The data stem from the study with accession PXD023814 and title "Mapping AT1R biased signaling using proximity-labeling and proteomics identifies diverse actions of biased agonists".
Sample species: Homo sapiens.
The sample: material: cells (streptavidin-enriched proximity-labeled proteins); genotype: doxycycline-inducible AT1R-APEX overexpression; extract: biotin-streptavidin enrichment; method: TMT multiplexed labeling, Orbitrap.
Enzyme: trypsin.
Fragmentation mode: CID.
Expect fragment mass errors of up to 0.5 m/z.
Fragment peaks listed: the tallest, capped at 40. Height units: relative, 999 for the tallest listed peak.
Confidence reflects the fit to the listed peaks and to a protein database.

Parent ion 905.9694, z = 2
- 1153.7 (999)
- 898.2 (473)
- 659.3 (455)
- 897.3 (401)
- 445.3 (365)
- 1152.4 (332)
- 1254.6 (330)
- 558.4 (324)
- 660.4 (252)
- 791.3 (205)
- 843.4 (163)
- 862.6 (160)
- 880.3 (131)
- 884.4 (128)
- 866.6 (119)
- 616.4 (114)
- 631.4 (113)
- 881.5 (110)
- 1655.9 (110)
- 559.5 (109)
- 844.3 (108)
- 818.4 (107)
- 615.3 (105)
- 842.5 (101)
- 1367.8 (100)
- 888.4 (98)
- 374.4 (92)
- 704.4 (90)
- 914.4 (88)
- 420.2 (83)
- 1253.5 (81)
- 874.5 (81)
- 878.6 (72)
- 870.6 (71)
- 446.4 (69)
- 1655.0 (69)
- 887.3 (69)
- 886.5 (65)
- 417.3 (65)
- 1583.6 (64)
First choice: [TMT6plex]-SGALTPSAPPGPEMNR (0.90)
Modified residues: a TMT 6/10/11-plex tag on the N-terminus
Molecular formula: C74[13C]4H128N21[15N]O25S
Mass error: -0.2 ppm
Explained intensity: 41%
Protein match: Protein transport protein Sec16A (SEC16A, O15027)
Residues: 125-140
Peptide ends: one end was not made by the enzyme
Order not shown by the fragments: S1-G2, P6-S7, P9-E13, M14-R16
Assignments: 374.4 [b(2)] | 417.3 [a(3)] | 420.2 [y(3)] | 445.3 [b(3)] | 446.4 [b(3) M+1] | 558.4 [b(4)] | 559.5 [b(4) M+1] | 631.4 [a(5)] | 659.3 [b(5)] | 660.4 [b(5) M+1] | 843.4 [b(7)] | 844.3 [b(7) M+1] | 880.3 [y(8)-NH3] | 886.5 [a(8)] | 914.4 [b(8)] | 1152.4 [y(11)] | 1253.5 [y(12)]